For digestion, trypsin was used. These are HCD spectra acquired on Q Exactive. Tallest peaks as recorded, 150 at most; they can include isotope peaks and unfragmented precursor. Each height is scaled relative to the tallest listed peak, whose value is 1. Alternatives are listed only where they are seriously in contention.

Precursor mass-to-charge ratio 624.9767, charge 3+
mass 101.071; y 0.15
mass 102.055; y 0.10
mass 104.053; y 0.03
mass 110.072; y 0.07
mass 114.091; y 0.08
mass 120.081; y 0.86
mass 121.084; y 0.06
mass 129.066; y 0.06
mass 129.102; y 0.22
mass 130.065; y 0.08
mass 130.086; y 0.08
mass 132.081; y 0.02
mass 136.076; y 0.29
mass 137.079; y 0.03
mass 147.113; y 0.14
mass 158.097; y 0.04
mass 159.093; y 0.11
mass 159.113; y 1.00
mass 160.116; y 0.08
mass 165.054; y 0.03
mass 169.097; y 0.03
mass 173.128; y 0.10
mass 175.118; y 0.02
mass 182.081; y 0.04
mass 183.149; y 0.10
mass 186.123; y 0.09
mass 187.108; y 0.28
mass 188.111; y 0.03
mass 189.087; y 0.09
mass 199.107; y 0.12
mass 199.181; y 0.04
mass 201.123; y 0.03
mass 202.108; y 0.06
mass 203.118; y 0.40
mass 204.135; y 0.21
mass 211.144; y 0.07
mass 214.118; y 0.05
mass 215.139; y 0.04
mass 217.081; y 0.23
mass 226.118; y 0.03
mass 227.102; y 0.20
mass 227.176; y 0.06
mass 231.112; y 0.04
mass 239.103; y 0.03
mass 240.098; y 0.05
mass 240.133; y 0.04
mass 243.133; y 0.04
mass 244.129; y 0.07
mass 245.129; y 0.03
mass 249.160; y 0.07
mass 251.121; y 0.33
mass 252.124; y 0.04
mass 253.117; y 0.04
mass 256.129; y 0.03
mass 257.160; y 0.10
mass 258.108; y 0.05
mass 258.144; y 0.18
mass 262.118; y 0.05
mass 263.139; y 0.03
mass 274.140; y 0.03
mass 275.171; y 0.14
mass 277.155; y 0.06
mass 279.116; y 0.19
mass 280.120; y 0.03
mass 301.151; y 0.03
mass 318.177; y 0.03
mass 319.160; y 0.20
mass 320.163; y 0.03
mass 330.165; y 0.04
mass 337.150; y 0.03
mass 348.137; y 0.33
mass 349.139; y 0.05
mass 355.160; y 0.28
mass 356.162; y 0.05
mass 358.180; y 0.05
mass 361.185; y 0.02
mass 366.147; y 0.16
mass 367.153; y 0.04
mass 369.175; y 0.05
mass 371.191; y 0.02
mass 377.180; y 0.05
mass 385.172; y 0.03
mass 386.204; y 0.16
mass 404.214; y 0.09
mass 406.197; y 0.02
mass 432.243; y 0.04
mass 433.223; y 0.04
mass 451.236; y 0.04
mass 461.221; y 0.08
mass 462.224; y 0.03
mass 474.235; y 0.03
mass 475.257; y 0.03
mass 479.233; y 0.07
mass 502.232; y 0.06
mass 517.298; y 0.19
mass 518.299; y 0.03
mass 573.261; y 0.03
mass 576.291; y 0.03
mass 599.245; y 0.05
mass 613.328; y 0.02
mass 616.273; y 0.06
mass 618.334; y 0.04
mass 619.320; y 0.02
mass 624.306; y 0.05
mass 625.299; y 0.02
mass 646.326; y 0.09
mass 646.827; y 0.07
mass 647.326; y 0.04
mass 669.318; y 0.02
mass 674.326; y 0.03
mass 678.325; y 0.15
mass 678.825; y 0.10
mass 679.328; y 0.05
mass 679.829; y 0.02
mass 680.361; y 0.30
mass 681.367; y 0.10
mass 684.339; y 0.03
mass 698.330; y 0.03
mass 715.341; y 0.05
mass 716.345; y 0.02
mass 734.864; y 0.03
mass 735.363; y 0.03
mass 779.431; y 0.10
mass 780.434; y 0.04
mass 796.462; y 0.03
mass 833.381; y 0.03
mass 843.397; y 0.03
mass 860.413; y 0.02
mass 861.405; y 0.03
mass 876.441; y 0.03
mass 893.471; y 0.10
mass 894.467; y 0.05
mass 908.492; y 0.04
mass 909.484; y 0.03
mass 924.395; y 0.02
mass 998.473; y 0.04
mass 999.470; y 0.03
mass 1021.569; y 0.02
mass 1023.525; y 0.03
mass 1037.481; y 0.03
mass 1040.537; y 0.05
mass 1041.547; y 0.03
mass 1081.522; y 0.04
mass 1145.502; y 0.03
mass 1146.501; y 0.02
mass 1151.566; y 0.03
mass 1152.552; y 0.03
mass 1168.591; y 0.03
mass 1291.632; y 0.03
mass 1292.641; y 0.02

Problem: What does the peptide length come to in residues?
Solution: Residues: 15.

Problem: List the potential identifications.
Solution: FMSIPEQFNVYLEQK
Chance of being right: 0.99

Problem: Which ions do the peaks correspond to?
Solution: y1 147.113, y2 275.171, y3 404.214, y4 517.298, y5 680.361, y6 779.431, y7 893.471, y8 1040.537, y9 1168.591, b2 279.116, b3 366.147, b4 479.233, b5 576.291, b7 833.381, y1-18 129.102, y1-17 130.086, y2-18 257.160, y2-17 258.144, y3-18 386.204, y7-17 876.441, y9-17 1151.566, b3-18 348.137, b4-18 461.221, a2 251.121, a4 451.236, internal PEQ-18 337.150, internal PEQ 355.160, internal FNV 361.185, internal LEQ 371.191, internal NVY 377.180, internal YLE 406.197, internal PEQF 502.232, internal PEQFN 616.273, internal PEQFNV 715.341, imm. Q 101.071, imm. E 102.055, imm. M 104.053, imm. F 120.081, imm. Y 136.076, imm. F M+1 121.084, imm. Y M+1 137.079, a2 M+1 252.124, b2 M+1 280.120, b3-18 M+1 349.139, internal PEQ M+1 356.162, b3 M+1 367.153, b4-18 M+1 462.224, y4 M+1 518.299, y5 M+1 681.367, internal PEQFNV M+1 716.345, y6 M+1 780.434, y7 M+1 894.467, y8 M+1 1041.547

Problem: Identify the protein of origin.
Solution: Nucleolar protein 16 (CG11563, Q8MZ24), residues 173 to 187 (shared; other genes: 1).

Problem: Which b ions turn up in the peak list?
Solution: b2, b3, b4, b5 and b7.

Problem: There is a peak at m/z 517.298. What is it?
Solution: m/z 517.298, ion y4, the last 4 residues (LEQK), charge 1+.